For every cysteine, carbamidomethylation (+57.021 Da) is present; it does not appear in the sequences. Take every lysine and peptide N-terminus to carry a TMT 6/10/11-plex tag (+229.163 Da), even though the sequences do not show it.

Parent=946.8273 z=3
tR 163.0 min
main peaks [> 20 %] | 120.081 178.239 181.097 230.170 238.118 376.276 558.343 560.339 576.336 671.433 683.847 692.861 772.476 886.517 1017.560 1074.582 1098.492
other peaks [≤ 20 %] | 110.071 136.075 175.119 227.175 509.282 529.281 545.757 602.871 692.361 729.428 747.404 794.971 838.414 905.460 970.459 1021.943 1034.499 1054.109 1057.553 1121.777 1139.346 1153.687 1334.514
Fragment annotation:
376.276 y1
1098.492 y6
558.343 b3
671.433 b4
772.476 b5
886.517 b6
1017.560 b7
1074.582 b8
560.339 y2-H2O
905.460 y5-CH4SO
1034.499 y6-CH4SO
1057.553 b8-NH3
227.175 internal LL
230.170 tag ion
Leading candidate: ISQLTNMGPTELLIEM[Oxidation]EDW[Oxidation]K
Probability correct: 90%
Modifications: oxidation on M16 and oxidation on W19
Formula: C119[13C]8H206N26[15N]2O40S2
Monoisotopic mass: 2837.4597 Da
Precursor error: +0.1 ppm
Share of listed intensity explained: 55%
Protein match: Fibrinogen beta chain (FGB, A0ABI7Z0Z5)
Protein's organism: Felis catus

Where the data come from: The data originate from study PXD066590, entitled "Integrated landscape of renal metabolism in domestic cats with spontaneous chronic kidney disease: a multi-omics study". The sample material stems from Felis catus. Sample details: material: kidney medulla. The sample was digested using trypsin. Acquisition instrument: Orbitrap Fusion Lumos.